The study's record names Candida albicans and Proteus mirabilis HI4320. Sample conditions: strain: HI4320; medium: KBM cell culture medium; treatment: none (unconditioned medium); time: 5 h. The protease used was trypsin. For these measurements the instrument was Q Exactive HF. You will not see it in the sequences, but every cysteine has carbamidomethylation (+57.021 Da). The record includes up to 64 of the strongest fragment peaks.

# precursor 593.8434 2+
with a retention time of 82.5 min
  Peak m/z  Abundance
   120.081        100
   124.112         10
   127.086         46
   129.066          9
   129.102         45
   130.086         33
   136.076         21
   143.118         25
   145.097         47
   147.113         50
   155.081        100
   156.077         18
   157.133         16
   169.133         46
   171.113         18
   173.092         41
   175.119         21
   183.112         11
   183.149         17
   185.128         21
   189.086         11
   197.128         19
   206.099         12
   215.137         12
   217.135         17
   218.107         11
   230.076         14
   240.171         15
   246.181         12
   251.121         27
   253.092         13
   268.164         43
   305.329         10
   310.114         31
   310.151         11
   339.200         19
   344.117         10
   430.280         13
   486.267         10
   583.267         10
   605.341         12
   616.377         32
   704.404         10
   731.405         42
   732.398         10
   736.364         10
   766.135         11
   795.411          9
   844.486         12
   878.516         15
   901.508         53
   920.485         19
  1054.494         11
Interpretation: TALGIDSVVVGR 99%
PTMs: none
Intensity explained: 32%
Backbone bonds with an ion: 7 of 11
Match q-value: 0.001
Source protein: Tol-Pal system protein TolB (tolB, B4ESS4)
Position in protein: 94-105
Organism: Proteus mirabilis
Neutral mass: 1185.672 Da
Peptide ends: one end was not made by the enzyme
Order not shown by the fragments: T1-A2, S7-V8, V9-G11
Marked peaks:
m/z 155.08: b2-H2O
m/z 901.51: y9
m/z 145.10: a2
m/z 268.16: b3-H2O
m/z 731.41: y7
m/z 173.09: b2
m/z 616.38: y6
m/z 175.12: y1
m/z 430.28: y4
m/z 844.49: y8